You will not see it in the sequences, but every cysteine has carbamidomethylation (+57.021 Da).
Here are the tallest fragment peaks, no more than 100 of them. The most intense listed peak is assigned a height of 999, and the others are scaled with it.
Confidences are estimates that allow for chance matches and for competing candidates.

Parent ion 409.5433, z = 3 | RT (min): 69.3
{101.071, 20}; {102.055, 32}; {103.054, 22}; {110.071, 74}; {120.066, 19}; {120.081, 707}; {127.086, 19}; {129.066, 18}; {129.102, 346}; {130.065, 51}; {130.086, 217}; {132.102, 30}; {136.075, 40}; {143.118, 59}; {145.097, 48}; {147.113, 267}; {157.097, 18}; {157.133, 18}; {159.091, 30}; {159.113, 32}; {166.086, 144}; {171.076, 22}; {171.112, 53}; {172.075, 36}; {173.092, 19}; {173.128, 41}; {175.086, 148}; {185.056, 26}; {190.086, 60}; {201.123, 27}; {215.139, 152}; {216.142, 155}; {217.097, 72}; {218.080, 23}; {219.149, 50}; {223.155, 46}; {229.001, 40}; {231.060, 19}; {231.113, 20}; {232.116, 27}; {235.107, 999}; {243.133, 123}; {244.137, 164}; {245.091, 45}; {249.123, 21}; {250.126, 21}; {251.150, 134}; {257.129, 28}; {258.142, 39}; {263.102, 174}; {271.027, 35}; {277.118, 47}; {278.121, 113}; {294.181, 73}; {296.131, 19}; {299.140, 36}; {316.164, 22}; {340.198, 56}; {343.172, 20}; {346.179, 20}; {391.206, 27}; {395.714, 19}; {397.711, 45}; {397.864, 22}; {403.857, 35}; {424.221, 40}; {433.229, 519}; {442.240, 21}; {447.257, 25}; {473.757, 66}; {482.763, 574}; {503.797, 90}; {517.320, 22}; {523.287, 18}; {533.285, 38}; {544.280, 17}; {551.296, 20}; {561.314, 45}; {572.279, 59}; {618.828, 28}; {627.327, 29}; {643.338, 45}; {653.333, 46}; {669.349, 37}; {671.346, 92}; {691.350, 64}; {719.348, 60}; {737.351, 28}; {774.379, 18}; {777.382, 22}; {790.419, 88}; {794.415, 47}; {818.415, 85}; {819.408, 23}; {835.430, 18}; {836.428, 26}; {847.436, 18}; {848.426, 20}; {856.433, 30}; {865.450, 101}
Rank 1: DFVADRAGTFK (0.99)
Chemical formula: C55H83N15O17 | Calculated monoisotopic mass: 1225.6091 Da | Mass error: -0.9 ppm | Intensity explained: 57% | Bond coverage: 7 of 10 | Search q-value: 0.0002 | Protein match: Isocitrate dehydrogenase [NADP], mitochondrial (IDH2, P48735) | Location: 183-193 | Taxon: Homo sapiens | Observed mass: 1225.608 Da | Order taken from the database: D1-F2, A7-T9
Ions assigned: {"a2": 235.11, "immonium F": 120.08, "y9++": 482.76, "y8++": 433.23, "y1-H2O": 129.10, "y1": 147.11, "y1-NH3": 130.09, "b2": 263.10, "y8": 865.45, "y2": 294.18, "y9-H2O++": 473.76, "int. VA-CO": 143.12, "y6++": 340.20, "int. VA": 171.11, "y7": 794.42, "b2-H2O": 245.09, "y7++": 397.71, "y8-H2O++": 424.22, "y7-NH3": 777.38, "int. VADR": 442.24, "int. TF": 249.12, "int. AG-CO": 101.07, "int. TF-H2O": 231.11, "y8-NH3": 848.43, "int. ADR": 343.17, "int. AG": 129.07, "y5": 523.29, "y8-H2O": 847.44}

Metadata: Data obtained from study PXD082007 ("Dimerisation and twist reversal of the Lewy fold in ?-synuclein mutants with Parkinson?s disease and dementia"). The sample comes from Homo sapiens. Sample conditions: material: brain; extract: sarkosyl-insoluble fraction; method: label-free LC-MS/MS, Q Exactive Plus. Proteolysis: trypsin. Acquired with HCD fragmentation.